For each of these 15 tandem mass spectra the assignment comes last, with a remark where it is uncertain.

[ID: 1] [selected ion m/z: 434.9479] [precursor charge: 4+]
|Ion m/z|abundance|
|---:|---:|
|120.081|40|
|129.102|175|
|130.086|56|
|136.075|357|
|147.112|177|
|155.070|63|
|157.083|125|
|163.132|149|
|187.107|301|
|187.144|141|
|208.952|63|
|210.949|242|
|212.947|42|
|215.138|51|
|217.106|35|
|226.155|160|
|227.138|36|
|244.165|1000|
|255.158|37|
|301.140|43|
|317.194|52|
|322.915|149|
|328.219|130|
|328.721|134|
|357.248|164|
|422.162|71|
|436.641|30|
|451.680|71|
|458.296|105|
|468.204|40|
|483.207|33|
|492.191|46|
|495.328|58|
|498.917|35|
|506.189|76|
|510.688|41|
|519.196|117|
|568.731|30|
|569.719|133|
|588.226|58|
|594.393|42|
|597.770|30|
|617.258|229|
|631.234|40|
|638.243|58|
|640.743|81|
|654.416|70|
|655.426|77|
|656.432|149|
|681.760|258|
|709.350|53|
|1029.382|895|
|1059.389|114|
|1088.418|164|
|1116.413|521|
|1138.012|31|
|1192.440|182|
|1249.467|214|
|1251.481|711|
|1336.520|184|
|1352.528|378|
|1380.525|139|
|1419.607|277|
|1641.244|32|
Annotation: {"147.112": "y1 +K", "244.165": "y2 +P", "357.248": "y3 +L", "458.296": "y4 +T", "597.770": "y10^2", "1059.389": "b9", "1116.413": "b10 +G", "1380.525": "b12 +YT", "129.102": "y1-H2O", "130.086": "y1-NH3", "226.155": "y2-H2O", "227.138": "y2-NH3", "187.107": "a2", "1088.418": "a10", "1352.528": "a12", "136.075": "imm(Y)"}
Sequence: DVQEASVYEGYTLPK + a calcium ion in place of two protons (+37.947 Da) (site open)
Probability: 90%

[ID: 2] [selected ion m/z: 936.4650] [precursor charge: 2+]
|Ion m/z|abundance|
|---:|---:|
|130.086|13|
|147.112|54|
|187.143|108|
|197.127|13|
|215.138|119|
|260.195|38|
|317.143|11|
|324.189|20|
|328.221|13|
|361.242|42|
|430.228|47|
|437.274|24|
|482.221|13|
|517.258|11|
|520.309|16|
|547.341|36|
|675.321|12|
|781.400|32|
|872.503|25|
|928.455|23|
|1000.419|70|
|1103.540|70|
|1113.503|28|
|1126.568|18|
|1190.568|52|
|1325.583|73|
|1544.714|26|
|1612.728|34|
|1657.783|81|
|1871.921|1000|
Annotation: {"147.112": "y1 +K", "260.195": "y2 +I", "361.242": "y3 +T", "547.341": "y5 +SV", "872.503": "y8 +IPD", "1544.714": "y14", "1657.783": "y15 +L", "215.138": "b2 +TI", "328.221": "b3 +L", "1000.419": "b9", "1113.503": "b10 +I", "1325.583": "b12 +PD", "1612.728": "b15 +SVT", "130.086": "y1-NH3", "197.127": "b2-H2O", "187.143": "a2", "1871.921": "p"}
Sequence: TILSSETMDIPDSVTIK and a sodium ion in place of a proton (+21.982 Da), position not fixed by the fragments
Probability: 90%

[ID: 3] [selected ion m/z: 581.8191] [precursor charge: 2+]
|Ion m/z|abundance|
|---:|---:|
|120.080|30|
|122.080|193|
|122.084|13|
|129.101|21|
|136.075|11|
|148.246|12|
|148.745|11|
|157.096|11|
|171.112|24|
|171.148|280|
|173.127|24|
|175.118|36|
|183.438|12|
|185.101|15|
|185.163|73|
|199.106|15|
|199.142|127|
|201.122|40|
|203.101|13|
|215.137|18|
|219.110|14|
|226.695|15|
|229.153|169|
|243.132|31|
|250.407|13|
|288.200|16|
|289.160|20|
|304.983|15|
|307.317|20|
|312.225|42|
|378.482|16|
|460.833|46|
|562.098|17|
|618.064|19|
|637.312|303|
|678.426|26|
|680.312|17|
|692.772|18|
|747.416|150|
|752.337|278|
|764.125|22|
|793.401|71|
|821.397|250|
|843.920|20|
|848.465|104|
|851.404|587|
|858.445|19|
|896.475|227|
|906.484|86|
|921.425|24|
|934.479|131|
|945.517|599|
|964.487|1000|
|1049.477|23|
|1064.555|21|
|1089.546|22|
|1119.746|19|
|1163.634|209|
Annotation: {"229.153": "y2 +PL", "637.312": "y6", "752.337": "y7 +D", "851.404": "y8 +V", "964.487": "y9 +I", "199.142": "b2 +VV", "312.225": "b3 +I", "821.397": "b8", "934.479": "b9 +L", "171.148": "a2", "793.401": "a8", "906.484": "a9"}
Sequence: VVIVDSGELPL with a sodium ion in place of a proton (+21.982 Da) (unlocalised)
Probability: 90%

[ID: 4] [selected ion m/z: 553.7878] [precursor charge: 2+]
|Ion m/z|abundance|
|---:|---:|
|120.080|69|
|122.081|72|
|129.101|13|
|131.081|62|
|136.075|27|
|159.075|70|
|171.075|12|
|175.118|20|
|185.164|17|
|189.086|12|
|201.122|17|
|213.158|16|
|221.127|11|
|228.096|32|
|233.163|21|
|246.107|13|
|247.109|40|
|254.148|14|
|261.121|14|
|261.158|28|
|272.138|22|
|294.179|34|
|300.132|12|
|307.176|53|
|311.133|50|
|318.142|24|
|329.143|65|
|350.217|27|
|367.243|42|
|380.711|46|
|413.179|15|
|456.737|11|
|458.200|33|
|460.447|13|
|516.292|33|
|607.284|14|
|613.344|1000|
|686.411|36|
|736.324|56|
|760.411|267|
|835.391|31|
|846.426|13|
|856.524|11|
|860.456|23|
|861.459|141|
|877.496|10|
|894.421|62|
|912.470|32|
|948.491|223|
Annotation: {"247.109": "y2 +PM", "516.292": "y4 +LR", "613.344": "y5 +P", "307.176": "y5^2", "760.411": "y6 +F", "380.711": "y6^2", "861.459": "y7 +T", "948.491": "y8 +S", "159.075": "b2 +SA", "246.107": "b3 +S", "860.456": "b8", "228.096": "b3-H2O", "329.143": "b4-H2O", "131.081": "a2", "171.075": "int(ST-H2O)", "189.086": "int(ST)", "367.243": "int(PLR)", "120.080": "imm(F)"}
Sequence: SASTFPLRPM
Probability: 99%
Cleavage: one end was not made by the enzyme; Order taken from the database: S1-A2, L7-R8, P9-M10

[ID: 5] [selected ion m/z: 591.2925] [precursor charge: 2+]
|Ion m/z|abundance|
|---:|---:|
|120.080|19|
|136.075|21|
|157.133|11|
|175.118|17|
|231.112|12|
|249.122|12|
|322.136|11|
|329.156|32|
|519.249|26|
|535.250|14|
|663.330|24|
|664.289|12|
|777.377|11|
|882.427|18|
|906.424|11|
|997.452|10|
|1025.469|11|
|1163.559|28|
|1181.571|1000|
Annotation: {"175.118": "y1 +R", "519.249": "y5", "882.427": "y8 +LID[+21.9819]", "997.452": "y9 +D", "663.330": "b6", "157.133": "a2", "1181.571": "p"}
Sequence: AIDLIDEAGSR with a sodium ion in place of a proton (+21.982 Da) (unlocalised)
Probability: 40%

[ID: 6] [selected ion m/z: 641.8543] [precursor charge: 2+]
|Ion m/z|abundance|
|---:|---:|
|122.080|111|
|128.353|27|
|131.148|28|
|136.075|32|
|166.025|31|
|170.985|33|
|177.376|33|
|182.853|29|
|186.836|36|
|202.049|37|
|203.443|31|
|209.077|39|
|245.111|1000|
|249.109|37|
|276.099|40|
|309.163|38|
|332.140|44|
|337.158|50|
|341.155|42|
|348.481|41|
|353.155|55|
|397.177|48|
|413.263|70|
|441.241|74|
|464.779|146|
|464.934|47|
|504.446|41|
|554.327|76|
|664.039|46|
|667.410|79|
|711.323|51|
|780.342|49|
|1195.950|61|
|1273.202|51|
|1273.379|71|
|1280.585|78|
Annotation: {"245.111": "y2 +PE", "332.140": "y3 +S", "554.327": "b5", "667.410": "b6 +I"}
Sequence: IIAQQILNGSPE
Probability: 65%

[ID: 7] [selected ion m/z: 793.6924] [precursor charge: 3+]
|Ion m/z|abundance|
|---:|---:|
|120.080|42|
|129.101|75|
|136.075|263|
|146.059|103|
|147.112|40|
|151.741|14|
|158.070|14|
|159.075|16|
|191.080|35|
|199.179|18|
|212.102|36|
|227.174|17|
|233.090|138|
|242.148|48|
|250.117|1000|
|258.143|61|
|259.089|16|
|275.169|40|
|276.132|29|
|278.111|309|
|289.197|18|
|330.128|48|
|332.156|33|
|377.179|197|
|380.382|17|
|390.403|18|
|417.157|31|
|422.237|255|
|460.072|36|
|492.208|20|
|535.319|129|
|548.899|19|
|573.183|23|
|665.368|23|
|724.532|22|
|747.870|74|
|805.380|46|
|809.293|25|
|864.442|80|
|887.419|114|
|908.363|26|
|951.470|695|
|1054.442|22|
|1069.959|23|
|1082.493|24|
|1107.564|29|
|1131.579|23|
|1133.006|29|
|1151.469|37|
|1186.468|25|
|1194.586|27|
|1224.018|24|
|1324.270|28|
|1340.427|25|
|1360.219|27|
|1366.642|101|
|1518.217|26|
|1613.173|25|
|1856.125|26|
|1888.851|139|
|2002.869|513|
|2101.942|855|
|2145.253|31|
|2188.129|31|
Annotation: {"147.112": "y1 +K", "275.169": "y2 +Q", "422.237": "y3 +F", "535.319": "y4 +I", "864.442": "y7 +AEE", "951.470": "y8 +S", "1107.564": "y10 +GV", "1194.586": "y11 +S", "1366.642": "y13 +GD", "747.870": "y14^2 +K", "805.380": "y15^2 +D", "2002.869": "y18 +DDY", "2101.942": "y19 +V", "1133.006": "y20^2 +Y", "278.111": "b2 +NY", "377.179": "b3 +V", "492.208": "b4 +D", "129.101": "y1-H2O", "258.143": "y2-NH3", "250.117": "a2", "159.075": "int(SA)", "259.089": "int(EE)", "276.132": "int(FQ)", "330.128": "int(VDD)", "417.157": "int(SAEE)", "120.080": "imm(F)", "136.075": "imm(Y)"}
Sequence: NYVDDYDKGDSGVSAEEIFQK
Probability: 99%
Cleavage: one end was not made by the enzyme; Order taken from the database: D5-Y6, G9-D10, G12-V13, A15-E17

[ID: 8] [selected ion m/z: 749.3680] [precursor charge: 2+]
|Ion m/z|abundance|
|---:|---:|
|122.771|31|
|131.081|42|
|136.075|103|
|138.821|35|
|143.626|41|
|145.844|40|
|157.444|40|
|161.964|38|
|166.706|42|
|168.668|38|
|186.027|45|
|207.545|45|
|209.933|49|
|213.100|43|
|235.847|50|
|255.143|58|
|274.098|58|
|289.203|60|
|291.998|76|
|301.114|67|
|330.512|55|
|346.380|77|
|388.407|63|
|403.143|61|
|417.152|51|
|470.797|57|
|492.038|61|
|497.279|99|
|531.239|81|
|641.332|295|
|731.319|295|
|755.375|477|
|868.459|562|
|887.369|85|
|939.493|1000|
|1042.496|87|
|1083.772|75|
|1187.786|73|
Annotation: {"497.279": "y4", "641.332": "y6 +GS", "755.375": "y7 +N", "868.459": "y8 +I", "939.493": "y9 +A", "403.143": "b4", "255.143": "y2-NH3", "131.081": "a2"}
Sequence: SAEDGVAINGSPQPR
Probability: 90%
Cleavage: one end was not made by the enzyme; Order taken from the database: S1-D4, G5-V6, G10-S11, P12-R15

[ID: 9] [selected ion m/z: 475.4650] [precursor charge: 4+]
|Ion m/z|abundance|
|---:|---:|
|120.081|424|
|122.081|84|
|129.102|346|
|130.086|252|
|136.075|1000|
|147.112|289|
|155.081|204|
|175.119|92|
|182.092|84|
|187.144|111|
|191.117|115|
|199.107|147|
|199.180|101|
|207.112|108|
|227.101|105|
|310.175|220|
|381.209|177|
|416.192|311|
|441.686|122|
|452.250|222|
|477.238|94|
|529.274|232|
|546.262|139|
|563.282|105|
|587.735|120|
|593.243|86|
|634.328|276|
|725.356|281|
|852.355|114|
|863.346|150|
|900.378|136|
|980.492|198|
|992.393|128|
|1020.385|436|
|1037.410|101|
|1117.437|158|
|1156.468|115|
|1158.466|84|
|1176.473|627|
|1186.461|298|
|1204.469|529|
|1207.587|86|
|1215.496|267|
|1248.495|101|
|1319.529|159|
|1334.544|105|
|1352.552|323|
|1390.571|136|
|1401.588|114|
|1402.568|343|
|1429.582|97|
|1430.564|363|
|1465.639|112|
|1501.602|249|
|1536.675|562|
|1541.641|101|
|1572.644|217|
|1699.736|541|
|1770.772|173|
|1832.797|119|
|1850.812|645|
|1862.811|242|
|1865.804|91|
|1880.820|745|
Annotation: {"147.112": "y1 +K", "310.175": "y2 +Y", "381.209": "y3 +A", "452.250": "y4 +A", "1215.496": "y10", "1352.552": "y11 +H", "1465.639": "y12 +I", "1536.675": "y13 +A", "1699.736": "y14 +Y", "1770.772": "y15 +A", "1037.410": "b8", "129.102": "y1-H2O", "130.086": "y1-NH3", "563.282": "y5-H2O", "1334.544": "y11-H2O", "182.092": "b2-H2O", "416.192": "b4-H2O", "529.274": "b5-H2O", "1020.385": "b8-NH3", "1117.437": "b9-NH3", "1204.469": "b10-NH3", "1429.582": "b12-H2O", "1430.564": "b12-NH3", "1501.602": "b13-NH3", "1572.644": "b14-NH3", "199.107": "int(PE-CO)", "227.101": "int(PE)", "136.075": "imm(Y)"}
Sequence: QAYAIHWEPSPEAAYK + a calcium ion in place of two protons (+37.947 Da) (site open)
Probability: 90%

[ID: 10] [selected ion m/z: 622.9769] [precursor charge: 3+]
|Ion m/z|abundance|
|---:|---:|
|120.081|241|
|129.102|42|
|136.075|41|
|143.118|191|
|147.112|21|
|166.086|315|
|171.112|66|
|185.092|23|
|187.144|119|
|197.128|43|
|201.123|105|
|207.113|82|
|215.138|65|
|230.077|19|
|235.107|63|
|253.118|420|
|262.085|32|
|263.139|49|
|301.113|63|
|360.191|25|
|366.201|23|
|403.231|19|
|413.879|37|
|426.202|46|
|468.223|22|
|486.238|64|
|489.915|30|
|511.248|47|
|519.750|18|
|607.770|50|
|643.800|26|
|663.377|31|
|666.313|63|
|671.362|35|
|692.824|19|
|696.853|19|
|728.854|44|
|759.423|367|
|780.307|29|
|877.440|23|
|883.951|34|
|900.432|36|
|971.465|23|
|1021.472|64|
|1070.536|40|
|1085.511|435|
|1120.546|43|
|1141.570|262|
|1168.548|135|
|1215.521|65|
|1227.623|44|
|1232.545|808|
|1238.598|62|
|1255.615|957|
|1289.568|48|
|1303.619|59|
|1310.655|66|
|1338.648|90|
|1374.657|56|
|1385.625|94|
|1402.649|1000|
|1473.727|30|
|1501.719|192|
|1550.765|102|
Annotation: {"166.086": "y1 +F", "253.118": "y2 +S", "366.201": "y3 +I", "171.112": "b2 +GL", "1070.536": "b10", "1141.570": "b11 +A", "1255.615": "b12 +N", "1402.649": "b13 +M[+15.9949]", "1501.719": "b14 +V", "235.107": "y2-H2O", "1238.598": "b12-NH3", "1338.648": "b13-CH4SO", "1385.625": "b13-NH3", "692.824": "b13-H2O^2", "143.118": "a2", "1227.623": "a12", "1374.657": "a13", "1473.727": "a14", "185.092": "int(PS)", "201.123": "int(SI)", "230.077": "int(ND)", "262.085": "int(NM[+15.9949])", "301.113": "int(NDA)", "671.362": "int(PSIHHV)", "120.081": "imm(F)"}
Sequence: GLPSIHHVNDANM[+15.9949]VISF
Probability: 99%
Cleavage: one end was not made by the enzyme; Order taken from the database: G1-L2, P3-D10

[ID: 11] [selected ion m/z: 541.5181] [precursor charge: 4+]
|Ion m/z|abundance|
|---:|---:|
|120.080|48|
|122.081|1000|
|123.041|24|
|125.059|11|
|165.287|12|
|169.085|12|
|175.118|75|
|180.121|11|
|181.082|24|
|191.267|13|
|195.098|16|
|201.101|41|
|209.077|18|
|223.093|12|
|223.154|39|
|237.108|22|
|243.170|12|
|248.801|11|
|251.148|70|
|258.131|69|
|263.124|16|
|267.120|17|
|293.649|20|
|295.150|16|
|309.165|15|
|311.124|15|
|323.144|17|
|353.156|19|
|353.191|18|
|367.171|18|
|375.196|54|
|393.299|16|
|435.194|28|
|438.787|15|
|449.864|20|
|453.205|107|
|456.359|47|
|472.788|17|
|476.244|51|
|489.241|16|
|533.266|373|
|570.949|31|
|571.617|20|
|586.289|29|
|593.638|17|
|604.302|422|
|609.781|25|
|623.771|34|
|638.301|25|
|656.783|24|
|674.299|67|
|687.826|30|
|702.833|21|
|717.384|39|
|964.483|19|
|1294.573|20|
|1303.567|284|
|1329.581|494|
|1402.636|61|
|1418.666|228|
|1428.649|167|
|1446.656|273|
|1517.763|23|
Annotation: {"175.118": "y1 +R", "375.196": "y3 +AE", "476.244": "y4 +T", "533.266": "y5 +G", "604.302": "y6 +A", "717.384": "y7 +I", "251.148": "b2 +HL", "623.771": "b11^2", "674.299": "b12^2 +T", "1446.656": "b13 +V", "258.131": "y5-H2O^2", "586.289": "y6-H2O", "293.649": "y6-H2O^2", "1329.581": "b12-H2O", "1428.649": "b13-H2O", "223.154": "a2", "1418.666": "a13", "120.080": "imm(F)"}
Sequence: HLSDPFGNNLLTVIAGTAER with a calcium ion in place of two protons (+37.947 Da); the site is not settled
Probability: 40%

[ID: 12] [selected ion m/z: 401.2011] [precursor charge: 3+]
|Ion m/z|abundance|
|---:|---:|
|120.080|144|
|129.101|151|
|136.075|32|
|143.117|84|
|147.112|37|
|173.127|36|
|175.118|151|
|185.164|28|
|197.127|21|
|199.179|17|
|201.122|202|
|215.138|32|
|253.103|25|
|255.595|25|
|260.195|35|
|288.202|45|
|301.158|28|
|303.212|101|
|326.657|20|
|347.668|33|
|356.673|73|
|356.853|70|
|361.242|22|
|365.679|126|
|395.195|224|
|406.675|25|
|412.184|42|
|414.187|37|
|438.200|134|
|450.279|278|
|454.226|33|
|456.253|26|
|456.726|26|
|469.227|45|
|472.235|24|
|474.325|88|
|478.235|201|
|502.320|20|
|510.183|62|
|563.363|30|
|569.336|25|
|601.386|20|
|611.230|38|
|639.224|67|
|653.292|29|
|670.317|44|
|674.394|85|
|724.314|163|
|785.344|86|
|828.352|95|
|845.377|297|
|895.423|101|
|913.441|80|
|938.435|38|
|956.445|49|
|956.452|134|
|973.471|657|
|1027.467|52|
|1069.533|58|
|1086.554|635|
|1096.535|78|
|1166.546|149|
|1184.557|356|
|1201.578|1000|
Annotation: {"175.118": "y1 +R", "303.212": "y2 +K", "450.279": "y3 +F", "563.363": "y4 +I", "365.679": "y5^2 +E[+37.9469]", "845.377": "y6 +D", "973.471": "y7 +K", "1086.554": "y8 +L", "472.235": "b4", "639.224": "b5 +E[+37.9469]", "1027.467": "b8 +IFK", "356.673": "y5-H2O^2", "828.352": "y6-NH3", "414.187": "y6-H2O^2", "956.452": "y7-NH3", "478.235": "y7-H2O^2", "1069.533": "y8-NH3", "454.226": "b4-H2O", "201.122": "a2", "611.230": "a5", "395.195": "p-H2O^3", "1201.578": "p", "120.080": "imm(F)"}
Sequence: DLKDEIFKR with a calcium ion in place of two protons (+37.947 Da); the site is not settled
Probability: 90%

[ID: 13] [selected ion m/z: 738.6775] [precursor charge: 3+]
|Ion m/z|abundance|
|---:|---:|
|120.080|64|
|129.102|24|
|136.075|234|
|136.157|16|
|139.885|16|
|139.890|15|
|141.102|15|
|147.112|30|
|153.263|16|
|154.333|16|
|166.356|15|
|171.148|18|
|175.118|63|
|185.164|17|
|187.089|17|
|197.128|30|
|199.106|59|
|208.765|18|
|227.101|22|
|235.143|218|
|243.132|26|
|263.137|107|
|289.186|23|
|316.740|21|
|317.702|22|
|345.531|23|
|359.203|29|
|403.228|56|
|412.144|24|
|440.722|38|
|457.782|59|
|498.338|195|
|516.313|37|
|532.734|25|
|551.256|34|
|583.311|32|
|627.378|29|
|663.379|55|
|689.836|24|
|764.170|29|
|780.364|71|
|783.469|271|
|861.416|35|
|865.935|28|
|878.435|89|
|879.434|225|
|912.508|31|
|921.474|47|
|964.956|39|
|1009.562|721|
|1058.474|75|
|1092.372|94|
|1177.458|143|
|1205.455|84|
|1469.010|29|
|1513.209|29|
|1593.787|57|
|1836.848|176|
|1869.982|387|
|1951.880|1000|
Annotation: {"175.118": "y1 +R", "498.338": "y4 +PLL", "627.378": "y5 +E", "783.469": "y7 +GV", "912.508": "y8 +E", "1009.562": "y9 +P", "861.416": "y15^2", "1836.848": "y16 +D", "1951.880": "y17 +D", "263.137": "b2 +VY", "1092.372": "b9", "1205.455": "b10 +L", "235.143": "a2", "1177.458": "a10", "199.106": "int(PE-CO)", "227.101": "int(PE)", "120.080": "imm(F)", "136.075": "imm(Y)"}
Sequence: VYDDEDDFALPEGVEPLLR, carrying a sodium ion in place of a proton (+21.982 Da) at an undetermined site
Probability: 90%

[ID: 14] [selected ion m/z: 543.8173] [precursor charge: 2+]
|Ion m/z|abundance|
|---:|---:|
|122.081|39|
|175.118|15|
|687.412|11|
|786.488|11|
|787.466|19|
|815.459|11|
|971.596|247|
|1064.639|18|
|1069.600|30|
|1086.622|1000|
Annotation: no assignments
Sequence: not identified

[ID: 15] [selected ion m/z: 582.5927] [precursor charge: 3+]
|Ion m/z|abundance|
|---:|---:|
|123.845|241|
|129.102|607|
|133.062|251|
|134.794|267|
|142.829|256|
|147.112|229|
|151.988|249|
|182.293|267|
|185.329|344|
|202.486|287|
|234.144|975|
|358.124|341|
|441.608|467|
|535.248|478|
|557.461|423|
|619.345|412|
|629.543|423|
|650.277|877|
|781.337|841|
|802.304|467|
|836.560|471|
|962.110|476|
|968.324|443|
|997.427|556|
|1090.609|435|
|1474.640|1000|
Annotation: {"147.112": "y1 +K", "234.144": "y2 +S", "535.248": "y4 +WD", "650.277": "y5 +D", "1474.640": "y12", "781.337": "y13^2 +S", "997.427": "b9", "129.102": "y1-H2O"}
Sequence: SPSWTTDSLVDWDSK with a sodium ion in place of a proton (+21.982 Da); the site is not settled
Probability: 90%

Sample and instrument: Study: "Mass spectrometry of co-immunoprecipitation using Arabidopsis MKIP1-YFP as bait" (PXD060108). Organism: Arabidopsis thaliana. Co-immunoprecipitation with anti-YFP beads coupled to shotgun proteomics was used to identify proteins bound to the plastid protein MKIP1 in Arabidopsis lines expressing MKIP1-YFP, with untransformed wild-type (Col-0) plants as controls. Three independent experiments with multiple replicate plants were analysed separately. Enzyme used for proteolysis: trypsin. The instrument was Q Exactive. Where isotope peaks gave a fragment's charge, it was converted to its singly charged m/z.